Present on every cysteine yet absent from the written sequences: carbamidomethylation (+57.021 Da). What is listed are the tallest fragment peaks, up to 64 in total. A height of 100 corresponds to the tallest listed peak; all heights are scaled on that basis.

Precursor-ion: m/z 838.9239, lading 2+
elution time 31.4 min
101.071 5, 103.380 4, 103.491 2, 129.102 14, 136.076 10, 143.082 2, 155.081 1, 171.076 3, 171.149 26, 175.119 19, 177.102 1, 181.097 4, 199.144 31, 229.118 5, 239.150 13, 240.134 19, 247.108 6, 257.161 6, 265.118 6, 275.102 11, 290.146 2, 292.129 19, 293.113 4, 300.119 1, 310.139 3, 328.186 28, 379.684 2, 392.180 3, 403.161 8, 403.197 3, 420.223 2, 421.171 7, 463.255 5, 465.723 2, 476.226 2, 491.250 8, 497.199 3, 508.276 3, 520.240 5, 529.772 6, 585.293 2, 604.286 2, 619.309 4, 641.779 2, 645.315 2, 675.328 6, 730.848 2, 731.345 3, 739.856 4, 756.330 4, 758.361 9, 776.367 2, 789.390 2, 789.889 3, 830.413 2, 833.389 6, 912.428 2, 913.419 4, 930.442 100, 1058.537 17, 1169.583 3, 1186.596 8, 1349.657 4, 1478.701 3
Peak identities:
930.442: y8
199.144: b2
328.186: b3
171.149: a2
175.119: y1
292.129: int(YQ)
1058.537: y9
275.102: int(EY-H2O)
136.076: immonium Y
758.361: y6-H2O
1186.596: y10
403.161: int(EYQ-H2O)
491.250: b4
421.171: int(EYQ)
529.772: y9²⁺
257.161: int(QK)
265.118: int(EY-CO)
833.389: y7
101.071: immonium Q
229.118: int(VE)
463.255: a4
520.240: int(VEYQ)
739.856: y12²⁺
1349.657: y11
293.113: int(EY)
913.419: y8-NH3
619.309: b5
1478.701: y12
392.180: int(VEY)
789.889: y13²⁺ M+1
731.345: y12-NH3²⁺
830.413: precursor-NH3²⁺
465.723: y8²⁺
420.223: int(YQK)
476.226: y3
912.428: y8-H2O
585.293: y10-NH3²⁺
604.286: y4
730.848: y12-H2O²⁺
290.146: y2
776.367: y6
789.390: y13²⁺
155.081: int(PG)
Best hit: VVEYQKPGTAQWDR, 0.99
Modifications: none
Monoisotopic mass: 1675.8318 Da
Mass error: +0.9 ppm
Bonds covered: 12 of 13
From protein: Titin (Ttn, A2ASS6)
Location: 19628-19641

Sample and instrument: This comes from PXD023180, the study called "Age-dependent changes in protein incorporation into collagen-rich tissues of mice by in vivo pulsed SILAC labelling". This one is from Mus musculus. Experimental condition: treatment: pulsed SILAC heavy lysine diet. The sample was digested using trypsin. Method used for fragmentation: HCD.